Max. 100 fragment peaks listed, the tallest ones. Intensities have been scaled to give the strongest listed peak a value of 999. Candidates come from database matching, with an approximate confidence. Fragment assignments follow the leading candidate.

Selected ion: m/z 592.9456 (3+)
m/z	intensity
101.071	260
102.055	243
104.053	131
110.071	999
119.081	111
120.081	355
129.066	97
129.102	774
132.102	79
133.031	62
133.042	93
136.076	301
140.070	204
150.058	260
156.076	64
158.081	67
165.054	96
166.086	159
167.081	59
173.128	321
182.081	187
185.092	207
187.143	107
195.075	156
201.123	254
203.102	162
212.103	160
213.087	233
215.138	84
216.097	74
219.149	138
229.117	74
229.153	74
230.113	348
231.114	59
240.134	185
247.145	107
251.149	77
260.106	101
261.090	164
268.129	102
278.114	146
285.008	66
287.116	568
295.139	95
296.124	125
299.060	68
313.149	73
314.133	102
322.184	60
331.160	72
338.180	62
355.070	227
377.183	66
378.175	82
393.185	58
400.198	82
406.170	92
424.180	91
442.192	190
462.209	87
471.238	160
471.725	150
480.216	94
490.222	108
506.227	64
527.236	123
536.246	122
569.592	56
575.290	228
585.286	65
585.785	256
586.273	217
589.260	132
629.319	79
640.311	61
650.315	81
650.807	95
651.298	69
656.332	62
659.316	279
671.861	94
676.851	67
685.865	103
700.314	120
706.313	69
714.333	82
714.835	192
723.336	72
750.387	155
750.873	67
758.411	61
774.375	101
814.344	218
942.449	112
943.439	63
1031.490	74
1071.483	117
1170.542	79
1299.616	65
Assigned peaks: 101.071 (immonium Q); 102.055 (a1); 104.053 (immonium M); 110.071 (immonium H); 120.081 (immonium F); 150.058 (y1); 201.123 (internal VE-CO); 203.102 (a2); 212.103 (internal TQ-H2O); 213.087 (b2-H2O); 219.149 (internal FV-CO); 229.117 (internal VE); 230.113 (internal TQ); 247.145 (internal FV); 251.149 (internal LH); 287.116 (y2); 313.149 (internal TTQ-H2O); 314.133 (b3-H2O); 322.184 (internal ALH); 331.160 (internal TTQ); 377.183 (internal TQF); 400.198 (y3); 442.192 (b4-H2O); 471.238 (y4); 471.725 (y8++); 527.236 (y9-H2O++); 536.246 (y9++); 585.785 (y10++); 586.273 (y5); 589.260 (b5-H2O); 650.315 (y11-H2O++); 650.807 (y11-NH3++); 659.316 (y11++); 700.314 (y6); 714.333 (y12-H2O++); 714.835 (y12-NH3++); 723.336 (y12++); 814.344 (y7); 942.449 (y8); 1071.483 (y9); 1170.542 (y10); 1299.616 (y11-H2O)
Putative peptide: ETTQFVEKNNDALHM
Match probability: 0.99
PTMs: none | Matched intensity: 53% | Bonds covered: 12 of 14 | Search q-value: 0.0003 | Source protein: Unconventional myosin-VI (MYO6, Q9UM54) | Residues: 589-603 | Protein's organism: Homo sapiens | Residues whose order the peaks leave open: E1-T3

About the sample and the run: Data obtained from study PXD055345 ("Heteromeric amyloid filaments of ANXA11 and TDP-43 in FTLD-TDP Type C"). In terms of species, the sample is from Homo sapiens. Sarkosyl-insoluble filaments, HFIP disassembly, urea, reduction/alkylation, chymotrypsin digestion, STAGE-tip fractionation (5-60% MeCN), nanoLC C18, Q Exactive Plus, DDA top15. Sample details: material: prefrontal cortex, sarkosyl-insoluble filament extract; clinical group: FTLD-TDP type C; extract: sarkosyl-insoluble, chymotrypsin digest; fraction: 1. The protease here was chymotrypsin. Spectra from Q Exactive Plus, fragmentation method HCD.